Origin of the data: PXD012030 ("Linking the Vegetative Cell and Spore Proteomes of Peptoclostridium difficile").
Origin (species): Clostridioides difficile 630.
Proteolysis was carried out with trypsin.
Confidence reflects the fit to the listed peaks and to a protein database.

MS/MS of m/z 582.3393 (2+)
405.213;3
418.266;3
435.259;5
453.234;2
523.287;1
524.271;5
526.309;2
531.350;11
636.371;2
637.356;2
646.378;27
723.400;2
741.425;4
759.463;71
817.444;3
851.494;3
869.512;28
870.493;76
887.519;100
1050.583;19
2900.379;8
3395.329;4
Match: LYQIDLALSK
Match confidence: almost certain, 99%
Alternative assignments: none found
Mods: none
Formula: C54H90N12O16
Theoretical neutral mass: 1162.6598 Da
Precursor error: +3.7 ppm
Matched intensity: 91%
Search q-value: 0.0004
Protein match: Transcriptional regulator (CD630_25990, Q182T9)
Precursor neutral mass: 1162.664 Da
Peak annotations:
m/z 418.266: y4
m/z 531.350: y5
m/z 646.378: y6
m/z 759.463: y7
m/z 887.519: y8
m/z 1050.583: y9
m/z 405.213: b3
m/z 817.444: b7
m/z 869.512: y8-H2O
m/z 870.493: y8-NH3
m/z 435.259: y8-H2O 2+